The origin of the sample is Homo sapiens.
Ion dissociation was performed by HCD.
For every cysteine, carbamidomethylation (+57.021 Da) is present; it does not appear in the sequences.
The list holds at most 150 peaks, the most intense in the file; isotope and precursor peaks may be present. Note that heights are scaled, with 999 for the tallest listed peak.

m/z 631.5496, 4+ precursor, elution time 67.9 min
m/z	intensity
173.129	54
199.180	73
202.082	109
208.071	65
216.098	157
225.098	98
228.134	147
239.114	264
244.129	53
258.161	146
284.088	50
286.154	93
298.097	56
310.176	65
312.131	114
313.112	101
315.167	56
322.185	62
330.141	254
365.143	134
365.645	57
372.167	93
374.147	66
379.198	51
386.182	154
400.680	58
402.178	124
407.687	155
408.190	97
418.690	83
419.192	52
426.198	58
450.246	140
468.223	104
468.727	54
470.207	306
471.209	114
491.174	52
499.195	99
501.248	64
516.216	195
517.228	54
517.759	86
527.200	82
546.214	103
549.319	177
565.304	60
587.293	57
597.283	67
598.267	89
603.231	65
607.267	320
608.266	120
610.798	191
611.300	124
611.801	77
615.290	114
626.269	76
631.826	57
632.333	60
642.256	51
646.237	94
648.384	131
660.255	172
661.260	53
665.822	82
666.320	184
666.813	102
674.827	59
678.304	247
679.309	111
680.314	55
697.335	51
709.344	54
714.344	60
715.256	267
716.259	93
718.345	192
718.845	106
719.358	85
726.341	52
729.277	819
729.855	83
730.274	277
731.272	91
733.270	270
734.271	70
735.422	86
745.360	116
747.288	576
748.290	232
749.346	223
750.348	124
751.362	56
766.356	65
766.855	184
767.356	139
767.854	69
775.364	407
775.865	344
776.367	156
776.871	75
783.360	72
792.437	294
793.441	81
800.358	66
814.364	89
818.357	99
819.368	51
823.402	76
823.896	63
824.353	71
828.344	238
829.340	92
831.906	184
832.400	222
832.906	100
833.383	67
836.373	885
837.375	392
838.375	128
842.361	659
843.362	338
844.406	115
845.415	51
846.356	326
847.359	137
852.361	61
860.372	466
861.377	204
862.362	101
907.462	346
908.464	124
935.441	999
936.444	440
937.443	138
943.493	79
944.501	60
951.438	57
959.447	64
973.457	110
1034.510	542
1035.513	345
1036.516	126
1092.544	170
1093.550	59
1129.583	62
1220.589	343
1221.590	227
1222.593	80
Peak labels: 310.18 y2 +YK, 470.21 y3 +C, 607.27 y4 +H, 678.30 y5 +A, 749.35 y6 +A, 836.37 y7 +S, 418.69 y7++, 935.44 y8 +V, 468.22 y8++, 1034.51 y9 +V, 517.76 y9++, 1220.59 y10 +W, 610.80 y10++, 674.83 y11++ +Q, 225.10 b2 +SH, 372.17 b3 +F, 646.24 b6 +CGG, 733.27 b7 +S, 846.36 b8 +L, 959.45 b9 +I, 844.41 b15++, 818.36 y7-H2O, 665.82 y11-H2O++, 666.32 y11-NH3++, 715.26 b7-H2O, 828.34 b8-H2O, 202.08 int(GGS), 315.17 int(GGSL), 419.19 y7++ 13C, 468.73 y8++ 13C, 471.21 y3 13C, 608.27 y4 13C, 611.30 y10++ 13C, 611.80 y10++ 13C2, 679.31 y5 13C, 680.31 y5 13C2, 716.26 b7-H2O 13C, 734.27 b7 13C, 750.35 y6 13C, 829.34 b8-H2O 13C, 837.38 y7 13C, 838.38 y7 13C2, 847.36 b8 13C, 936.44 y8 13C, 937.44 y8 13C2, 1035.51 y9 13C, 1036.52 y9 13C2, 1221.59 y10 13C, 1222.59 y10 13C2
Assignment: SHFCGGSLISEQWVVSAAHCYK
Assignment confidence: 0.90
Formula: C111H163N31O33S2; Monoisotopic mass: 2522.1471 Da; Explained intensity: 42%; Bonds covered: 16 of 21; Source protein: Trypsin-3 (PRSS3, P35030); Position in protein: 102-123; Species: Homo sapiens; Precursor neutral mass: 2522.169 Da; Residues the ladder does not order: S1-H2, C4-G6, S10-E11, Y21-K22